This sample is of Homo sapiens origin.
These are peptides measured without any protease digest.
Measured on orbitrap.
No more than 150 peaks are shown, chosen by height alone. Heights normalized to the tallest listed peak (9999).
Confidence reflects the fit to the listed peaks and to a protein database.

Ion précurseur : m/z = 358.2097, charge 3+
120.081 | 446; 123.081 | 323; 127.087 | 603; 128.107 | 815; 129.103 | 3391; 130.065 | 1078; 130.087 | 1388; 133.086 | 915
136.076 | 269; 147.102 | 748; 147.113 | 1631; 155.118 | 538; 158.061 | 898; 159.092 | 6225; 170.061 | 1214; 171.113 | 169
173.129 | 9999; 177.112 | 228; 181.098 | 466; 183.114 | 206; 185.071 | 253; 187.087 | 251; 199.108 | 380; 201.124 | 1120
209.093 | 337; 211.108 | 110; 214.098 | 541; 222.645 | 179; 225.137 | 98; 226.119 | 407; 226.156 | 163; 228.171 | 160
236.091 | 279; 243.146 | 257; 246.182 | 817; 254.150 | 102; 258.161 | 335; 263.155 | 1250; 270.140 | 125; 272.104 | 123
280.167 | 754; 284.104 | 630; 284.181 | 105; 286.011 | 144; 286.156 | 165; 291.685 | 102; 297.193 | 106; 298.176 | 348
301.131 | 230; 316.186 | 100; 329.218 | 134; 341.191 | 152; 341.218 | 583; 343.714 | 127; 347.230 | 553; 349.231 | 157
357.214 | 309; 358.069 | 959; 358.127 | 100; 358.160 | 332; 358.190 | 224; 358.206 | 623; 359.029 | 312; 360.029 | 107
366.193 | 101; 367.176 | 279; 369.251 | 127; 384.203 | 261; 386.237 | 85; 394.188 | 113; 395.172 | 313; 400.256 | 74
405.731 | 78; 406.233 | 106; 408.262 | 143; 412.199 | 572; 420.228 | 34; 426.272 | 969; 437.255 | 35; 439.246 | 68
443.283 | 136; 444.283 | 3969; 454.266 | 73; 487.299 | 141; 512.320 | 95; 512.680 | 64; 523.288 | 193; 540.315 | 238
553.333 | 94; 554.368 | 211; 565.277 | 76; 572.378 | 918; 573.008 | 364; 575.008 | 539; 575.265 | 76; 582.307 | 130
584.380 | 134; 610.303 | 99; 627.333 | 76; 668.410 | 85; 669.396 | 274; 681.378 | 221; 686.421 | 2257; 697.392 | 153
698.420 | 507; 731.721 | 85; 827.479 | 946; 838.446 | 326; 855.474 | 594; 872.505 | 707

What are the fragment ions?
147.113,y1
246.182,y2
347.230,y3
444.283,y4
222.645,y4 2+
572.378,y5
686.421,y6
343.714,y6 2+
872.505,y7
201.124,b2
129.103,y1-H2O
130.087,y1-NH3
228.171,y2-H2O
329.218,y3-H2O
426.272,y4-H2O
554.368,y5-H2O
668.410,y6-H2O
669.396,y6-NH3
855.474,y7-NH3
183.114,b2-H2O
173.129,a2
171.113,PT-CO internal
181.098,PT-H2O internal
199.108,PT internal
226.156,KP internal
243.146,NK internal
258.161,VW-CO internal
280.167,PTV-H2O internal
286.156,VW internal
298.176,PTV internal
301.131,WN internal
159.092,imm. W

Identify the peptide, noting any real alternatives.
TVWNKPTVK
Probability correct: 99%
Other candidates: n/a

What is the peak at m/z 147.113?
The peak at m/z 147.113 is assigned to y1, which represents the last residue (K), charge 1+.

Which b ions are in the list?
b2.

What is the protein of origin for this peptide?
Prosaposin (PSAP, P07602), residues 51 to 59.